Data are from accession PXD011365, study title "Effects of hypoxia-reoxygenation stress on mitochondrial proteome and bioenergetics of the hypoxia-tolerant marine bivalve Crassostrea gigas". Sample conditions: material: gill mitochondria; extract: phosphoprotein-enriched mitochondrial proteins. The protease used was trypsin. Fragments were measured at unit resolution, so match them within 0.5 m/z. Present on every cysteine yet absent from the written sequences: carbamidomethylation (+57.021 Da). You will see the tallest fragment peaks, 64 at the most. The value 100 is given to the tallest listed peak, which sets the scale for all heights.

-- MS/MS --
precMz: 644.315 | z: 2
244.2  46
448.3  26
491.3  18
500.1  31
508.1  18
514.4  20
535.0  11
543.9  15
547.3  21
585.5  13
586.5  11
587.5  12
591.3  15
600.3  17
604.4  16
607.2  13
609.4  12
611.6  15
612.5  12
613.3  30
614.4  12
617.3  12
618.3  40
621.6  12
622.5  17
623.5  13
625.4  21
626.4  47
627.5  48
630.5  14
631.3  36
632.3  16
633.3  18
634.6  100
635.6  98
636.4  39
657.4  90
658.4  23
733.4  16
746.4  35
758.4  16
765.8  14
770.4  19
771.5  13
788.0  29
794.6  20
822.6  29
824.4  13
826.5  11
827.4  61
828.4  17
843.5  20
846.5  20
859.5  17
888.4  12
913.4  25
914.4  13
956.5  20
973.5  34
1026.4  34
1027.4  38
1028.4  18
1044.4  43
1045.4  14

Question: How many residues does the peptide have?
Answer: The peptide is 12 residues long.

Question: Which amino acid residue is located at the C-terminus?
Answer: Lysine [K].

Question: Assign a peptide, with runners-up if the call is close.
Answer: EMAEGLGNEIPK
Confidence: 0.99

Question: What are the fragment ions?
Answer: y6 (657.4), y8 (827.4), y2 (244.2), b10 (1044.4), y10 (1027.4), b6 (631.3), b10-H2O (1026.4), b5-H2O (500.1), b6-H2O (613.3), b9-H2O (913.4), y6 M+1 (658.4), y10++ (514.4), y9 (956.5), y7 (770.4), y10 M+1 (1028.4), y5 (600.3), y8 M+1 (828.4), b6 M+1 (632.3), b10 M+1 (1045.4), b6-H2O M+1 (614.4)

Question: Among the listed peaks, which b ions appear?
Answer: b6 and b10.

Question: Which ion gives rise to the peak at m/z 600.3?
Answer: m/z 600.3 is due to y5, that is, the last 5 residues (NEIPK), charge 1+.

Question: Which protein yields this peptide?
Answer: AP-2 complex subunit alpha (CGI_10019472, K1QAB1), residues 187 to 198 (not unique: other genes encoding it, 1).